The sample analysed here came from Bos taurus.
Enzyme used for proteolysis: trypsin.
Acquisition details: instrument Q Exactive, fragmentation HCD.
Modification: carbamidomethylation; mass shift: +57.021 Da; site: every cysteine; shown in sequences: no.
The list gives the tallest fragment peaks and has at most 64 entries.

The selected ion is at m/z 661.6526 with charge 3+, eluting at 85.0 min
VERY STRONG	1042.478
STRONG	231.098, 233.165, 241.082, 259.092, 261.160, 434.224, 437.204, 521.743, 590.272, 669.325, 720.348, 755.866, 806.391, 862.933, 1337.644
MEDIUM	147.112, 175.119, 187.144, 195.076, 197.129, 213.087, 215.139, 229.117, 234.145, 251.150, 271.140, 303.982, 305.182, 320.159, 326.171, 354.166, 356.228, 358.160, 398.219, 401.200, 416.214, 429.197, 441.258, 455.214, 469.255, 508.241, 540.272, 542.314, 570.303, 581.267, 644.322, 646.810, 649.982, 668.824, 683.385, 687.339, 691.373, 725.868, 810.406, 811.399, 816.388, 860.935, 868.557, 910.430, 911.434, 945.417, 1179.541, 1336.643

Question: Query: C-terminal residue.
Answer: R = arginine.

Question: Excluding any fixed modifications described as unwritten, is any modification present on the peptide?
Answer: None to report.

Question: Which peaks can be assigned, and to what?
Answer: y1 +R = 175.119 | y4 +PHM = 540.272 | y5 +F = 687.339 | y6 +E = 816.388 | y7 +E = 945.417 | y8 +P = 1042.478 | y8^2 = 521.743 | y9 +H = 1179.541 | y9^2 = 590.272 | y10^2 +L = 646.810 | y11^2 +F = 720.348 | y12^2 +A = 755.866 | y13^2 +T = 806.391 | y14^2 +L = 862.933 | b2 +EE = 259.092 | y9-H2O^2 = 581.267 | b2-H2O = 241.082 | b3-H2O = 354.166 | b4-H2O = 455.214 | a2 = 231.098 | int. LT-CO = 187.144 | int. LT-H2O = 197.129 | int. LT = 215.139 | int. FL-CO = 233.165 | int. LH = 251.150 | int. FL = 261.160 | int. TAF = 320.159 | int. FLH = 398.219 | int. AFLH = 469.255

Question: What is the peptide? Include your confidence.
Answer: EELTAFLHPEEFPHMR
Confidence: 0.99